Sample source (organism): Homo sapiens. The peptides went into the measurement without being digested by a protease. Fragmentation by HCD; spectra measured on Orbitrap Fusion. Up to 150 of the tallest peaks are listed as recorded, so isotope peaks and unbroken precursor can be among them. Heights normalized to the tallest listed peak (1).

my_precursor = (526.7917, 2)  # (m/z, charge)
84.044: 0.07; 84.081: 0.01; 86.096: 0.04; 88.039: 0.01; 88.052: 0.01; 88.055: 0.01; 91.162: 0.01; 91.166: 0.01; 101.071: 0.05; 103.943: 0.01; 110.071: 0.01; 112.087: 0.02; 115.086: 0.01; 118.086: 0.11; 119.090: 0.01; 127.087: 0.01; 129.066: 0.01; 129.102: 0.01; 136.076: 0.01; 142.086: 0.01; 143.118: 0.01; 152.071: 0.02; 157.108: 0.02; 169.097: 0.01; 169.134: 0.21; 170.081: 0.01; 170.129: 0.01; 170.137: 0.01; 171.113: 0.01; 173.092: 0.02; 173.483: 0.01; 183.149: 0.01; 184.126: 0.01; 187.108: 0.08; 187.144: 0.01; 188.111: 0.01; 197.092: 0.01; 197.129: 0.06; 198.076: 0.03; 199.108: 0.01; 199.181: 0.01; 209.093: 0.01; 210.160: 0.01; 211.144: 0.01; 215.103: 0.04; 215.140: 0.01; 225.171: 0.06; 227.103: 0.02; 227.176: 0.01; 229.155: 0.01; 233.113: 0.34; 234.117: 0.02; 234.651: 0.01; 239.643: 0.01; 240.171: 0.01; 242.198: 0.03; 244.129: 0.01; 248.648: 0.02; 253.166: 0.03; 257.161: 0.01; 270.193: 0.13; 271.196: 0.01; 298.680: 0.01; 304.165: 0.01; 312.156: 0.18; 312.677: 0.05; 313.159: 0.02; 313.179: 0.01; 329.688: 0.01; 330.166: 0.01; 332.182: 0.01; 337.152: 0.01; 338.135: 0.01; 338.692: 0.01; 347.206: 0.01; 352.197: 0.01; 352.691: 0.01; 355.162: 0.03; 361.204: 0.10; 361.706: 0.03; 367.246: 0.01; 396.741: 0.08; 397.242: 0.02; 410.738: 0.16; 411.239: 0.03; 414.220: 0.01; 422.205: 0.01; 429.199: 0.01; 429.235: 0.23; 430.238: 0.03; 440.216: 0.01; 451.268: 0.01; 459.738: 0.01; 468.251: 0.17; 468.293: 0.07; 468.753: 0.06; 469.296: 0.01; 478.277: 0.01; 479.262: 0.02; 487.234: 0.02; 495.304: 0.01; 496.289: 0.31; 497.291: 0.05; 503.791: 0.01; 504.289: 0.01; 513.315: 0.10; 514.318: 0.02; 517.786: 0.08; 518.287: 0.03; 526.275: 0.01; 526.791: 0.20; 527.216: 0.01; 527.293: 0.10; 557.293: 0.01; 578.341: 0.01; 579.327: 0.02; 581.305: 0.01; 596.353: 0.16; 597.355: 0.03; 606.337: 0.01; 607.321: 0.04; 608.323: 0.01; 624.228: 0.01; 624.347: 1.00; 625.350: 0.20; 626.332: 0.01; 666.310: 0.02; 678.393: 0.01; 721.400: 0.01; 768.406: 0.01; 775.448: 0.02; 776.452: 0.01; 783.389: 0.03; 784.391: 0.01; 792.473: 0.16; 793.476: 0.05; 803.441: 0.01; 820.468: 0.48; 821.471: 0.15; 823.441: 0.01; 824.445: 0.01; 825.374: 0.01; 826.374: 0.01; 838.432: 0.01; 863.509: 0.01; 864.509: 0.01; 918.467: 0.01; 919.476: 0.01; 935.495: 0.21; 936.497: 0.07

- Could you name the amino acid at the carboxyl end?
  Residue: valine (V).

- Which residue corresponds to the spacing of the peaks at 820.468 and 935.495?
  A difference of 115.027 is observed; it matches aspartate (D), residue mass 115.027.

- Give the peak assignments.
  [(118.09, "y1"), (233.11, "y2"), (332.18, "y3"), (429.24, "y4"), (557.29, "y5"), (783.39, "y7"), (270.19, "b2"), (367.25, "b3"), (496.29, "b4"), (248.65, "b4++"), (624.35, "b5"), (312.68, "b5++"), (721.40, "b6"), (361.20, "b6++"), (820.47, "b7"), (410.74, "b7++"), (935.50, "b8"), (468.25, "b8++"), (215.10, "y2-H2O"), (253.17, "b2-NH3"), (478.28, "b4-H2O"), (479.26, "b4-NH3"), (239.64, "b4-H2O++"), (606.34, "b5-H2O"), (607.32, "b5-NH3"), (304.17, "b5-NH3++"), (352.20, "b6-H2O++"), (352.69, "b6-NH3++"), (803.44, "b7-NH3"), (918.47, "b8-NH3"), (459.74, "b8-NH3++"), (242.20, "a2"), (468.29, "a4"), (596.35, "a5"), (792.47, "a7"), (517.79, "p-H2O++"), (526.79, "p++"), (169.13, "int. PV-CO"), (183.15, "int. LP-CO"), (197.13, "int. PV"), (199.11, "int. PE-CO"), (209.09, "int. PE-H2O"), (211.14, "int. LP"), (227.10, "int. PE"), (312.16, "int. PVD"), (337.15, "int. PEQ-H2O"), (355.16, "int. PEQ"), (440.22, "int. QPVD"), (666.31, "int. PEQPVD"), (84.04, "imm E-H2O"), (86.10, "imm L/I"), (88.04, "imm D"), (101.07, "imm Q"), (112.09, "imm R-NH3"), (119.09, "y1 13C"), (170.14, "int. PV-CO 13C"), (234.12, "y2 13C"), (271.20, "b2 13C"), (313.16, "int. PVD 13C"), (313.18, "b5++ 13C"), (361.71, "b6++ 13C"), (411.24, "b7++ 13C"), (430.24, "y4 13C"), (468.75, "b8++ 13C"), (469.30, "a4 13C"), (497.29, "b4 13C"), (518.29, "p-H2O++ 13C"), (527.29, "p++ 13C"), (597.36, "a5 13C"), (608.32, "b5-NH3 13C"), (625.35, "b5 13C"), (784.39, "y7 13C"), (793.48, "a7 13C"), (821.47, "b7 13C"), (919.48, "b8-NH3 13C"), (936.50, "b8 13C")]

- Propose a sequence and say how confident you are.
  RLPEQPVDV
Match confidence: very high
Not ruled out: n/a

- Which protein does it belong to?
  Protein SON (SON, P18583), residues 338 to 346.

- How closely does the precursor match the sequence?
  Theoretical m/z = 526.7904, thus error = +2.5 ppm.

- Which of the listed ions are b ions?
  b2, b3, b4, b5, b6, b7 and b8.

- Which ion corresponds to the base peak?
  m/z 624.347, ion b5, the first 5 residues (RLPEQ), charge 1+.